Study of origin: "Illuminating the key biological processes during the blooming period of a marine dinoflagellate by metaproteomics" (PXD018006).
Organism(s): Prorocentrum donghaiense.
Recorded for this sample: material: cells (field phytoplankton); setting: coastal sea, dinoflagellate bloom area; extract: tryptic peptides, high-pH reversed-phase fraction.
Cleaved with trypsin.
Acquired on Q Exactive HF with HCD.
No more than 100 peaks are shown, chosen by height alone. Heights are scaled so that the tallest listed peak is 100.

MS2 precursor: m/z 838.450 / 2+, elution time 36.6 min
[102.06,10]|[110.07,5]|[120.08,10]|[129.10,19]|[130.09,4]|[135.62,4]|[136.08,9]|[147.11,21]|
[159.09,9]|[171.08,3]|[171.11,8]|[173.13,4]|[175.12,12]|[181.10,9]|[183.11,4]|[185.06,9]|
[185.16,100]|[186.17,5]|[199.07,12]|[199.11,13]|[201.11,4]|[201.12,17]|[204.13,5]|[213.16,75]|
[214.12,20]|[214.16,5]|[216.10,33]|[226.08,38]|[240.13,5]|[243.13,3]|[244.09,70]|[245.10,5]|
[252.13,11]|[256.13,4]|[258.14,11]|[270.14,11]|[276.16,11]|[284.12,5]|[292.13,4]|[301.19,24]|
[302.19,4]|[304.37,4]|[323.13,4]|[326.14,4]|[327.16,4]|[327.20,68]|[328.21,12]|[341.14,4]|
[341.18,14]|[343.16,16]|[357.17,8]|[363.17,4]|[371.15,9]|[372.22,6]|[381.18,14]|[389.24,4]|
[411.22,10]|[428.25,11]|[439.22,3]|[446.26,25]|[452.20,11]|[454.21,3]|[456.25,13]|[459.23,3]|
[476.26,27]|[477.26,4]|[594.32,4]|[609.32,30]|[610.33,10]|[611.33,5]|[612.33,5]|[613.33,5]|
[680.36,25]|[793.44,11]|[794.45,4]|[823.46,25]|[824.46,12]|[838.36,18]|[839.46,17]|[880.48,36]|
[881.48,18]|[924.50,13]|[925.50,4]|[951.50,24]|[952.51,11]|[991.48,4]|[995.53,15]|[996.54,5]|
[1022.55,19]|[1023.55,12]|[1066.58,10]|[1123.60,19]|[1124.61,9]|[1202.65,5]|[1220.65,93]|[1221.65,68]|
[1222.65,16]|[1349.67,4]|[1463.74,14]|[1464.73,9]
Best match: IVNEPTAASLAYGLEK
Confidence in the match: 99%
Modifications: none
Elemental formula: C75H122N18O25
Share of listed intensity explained: 77%
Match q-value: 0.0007
Neutral mass: 1674.885 Da
Fragment annotation: {"102.06": "imm E", "129.10": "y1-H2O", "130.09": "y1-NH3", "136.08": "imm Y", "147.11": "y1", "171.11": "internal GL", "173.13": "internal SL-CO", "181.10": "internal PT-H2O", "183.11": "internal SL-H2O", "185.16": "a2", "186.17": "a2 13C", "199.11": "internal PT", "201.12": "internal SL", "213.16": "b2", "214.12": "internal VN", "214.16": "b2 13C", "216.10": "internal NE-CO", "226.08": "internal NE-H2O", "243.13": "internal LE", "244.09": "internal NE", "245.10": "internal NE 13C", "252.13": "internal PTA-H2O", "258.14": "y2-H2O", "270.14": "internal PTA", "276.16": "y2", "292.13": "internal AYG", "323.13": "internal NEP-H2O", "327.20": "b3", "328.21": "b3 13C", "341.14": "internal NEP", "341.18": "internal PTAA", "343.16": "internal VNE", "389.24": "y3", "428.25": "y4-H2O", "439.22": "b4-NH3", "446.26": "y4", "456.25": "b4", "476.26": "y9 2+", "609.32": "y5", "610.33": "y5 13C", "611.33": "y5 13C2", "680.36": "y6", "793.44": "y7", "794.45": "y7 13C", "880.48": "y8", "881.48": "y8 13C", "951.50": "y9", "952.51": "y9 13C", "1022.55": "y10", "1023.55": "y10 13C", "1123.60": "y11", "1202.65": "y12-H2O", "1220.65": "y12", "1221.65": "y12 13C", "1222.65": "y12 13C2", "1349.67": "y13", "1463.74": "y14", "1464.73": "y14 13C"}